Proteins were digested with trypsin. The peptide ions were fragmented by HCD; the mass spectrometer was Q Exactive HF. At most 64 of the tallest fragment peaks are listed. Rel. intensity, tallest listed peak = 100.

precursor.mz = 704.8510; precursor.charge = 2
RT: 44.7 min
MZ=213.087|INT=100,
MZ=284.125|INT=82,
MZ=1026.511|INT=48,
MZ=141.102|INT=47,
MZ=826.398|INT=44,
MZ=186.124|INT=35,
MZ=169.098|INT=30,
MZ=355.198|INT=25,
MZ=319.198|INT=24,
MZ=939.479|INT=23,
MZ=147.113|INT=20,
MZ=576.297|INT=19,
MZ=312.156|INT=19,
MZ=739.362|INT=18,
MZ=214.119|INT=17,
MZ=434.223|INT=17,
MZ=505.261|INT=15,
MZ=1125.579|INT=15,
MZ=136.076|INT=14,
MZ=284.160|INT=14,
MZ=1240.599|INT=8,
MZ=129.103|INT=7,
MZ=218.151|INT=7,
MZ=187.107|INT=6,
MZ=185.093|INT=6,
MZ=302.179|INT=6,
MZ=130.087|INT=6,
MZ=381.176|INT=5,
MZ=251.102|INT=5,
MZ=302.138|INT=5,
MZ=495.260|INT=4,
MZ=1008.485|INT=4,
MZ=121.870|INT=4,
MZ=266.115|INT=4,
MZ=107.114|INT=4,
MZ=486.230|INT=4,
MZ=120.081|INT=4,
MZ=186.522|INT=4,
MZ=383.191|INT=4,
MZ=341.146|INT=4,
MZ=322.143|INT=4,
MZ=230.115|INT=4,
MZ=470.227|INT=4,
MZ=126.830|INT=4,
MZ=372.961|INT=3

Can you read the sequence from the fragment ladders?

At charge 2+, a precursor m/z of 704.8510 gives a neutral mass of 1407.687 Da.

y ladder (C-terminus first), start = water + proton (19.018):
y1 147.113: +128.095 = K
y2 218.151: +71.038 = A
y3 319.198: +101.047 = T
y4 434.223: +115.025 = D
y5 505.261: +71.038 = A
y6 576.297: +71.036 = A
y7 739.362: +163.065 = Y
y8 826.398: +87.036 = S
y9 939.479: +113.081 = L/I
y10 1026.511: +87.032 = S
y11 1125.579: +99.068 = V
y12 1240.599: +115.020 = D
Gap from the last y ion to MH+: 168.10 = perhaps A + P (order unknown)

b ladder, read from the N-terminal end, beginning with a proton (1.007):
b2 169.098: +168.091 = perhaps A + P (order unknown)
b3 284.125: +115.027 = D
b4 383.191: +99.066 = V
b5 470.227: +87.036 = S

These steps get as far as <gap 168.091>DVSLSYAADTAK, leaving the gaps open. L is written for L/I.

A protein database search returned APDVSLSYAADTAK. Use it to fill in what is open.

Gap 168.091 -> AP (168.090)
The peptide's calculated mass is 1407.688 Da.

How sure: 0.99
Ion assignments: y1-H2O 129.103 | y1-NH3 130.087 | immonium Y 136.076 | a2 141.102 | y1 147.113 | b2 169.098 | internal-PD-CO 185.093 | internal-VS 187.107 | internal-PD 213.087 | y2 218.151 | internal-SY 251.102 | b3-H2O 266.115 | b3 284.125 | internal-PDV 312.156 | y3 319.198 | internal-SYA 322.143 | a4 355.198 | b4 383.191 | y4 434.223 | b5 470.227 | y5 505.261 | y6 576.297 | y7 739.362 | y8 826.398 | y9 939.479 | y10-H2O 1008.485 | y10 1026.511 | y11 1125.579 | y12 1240.599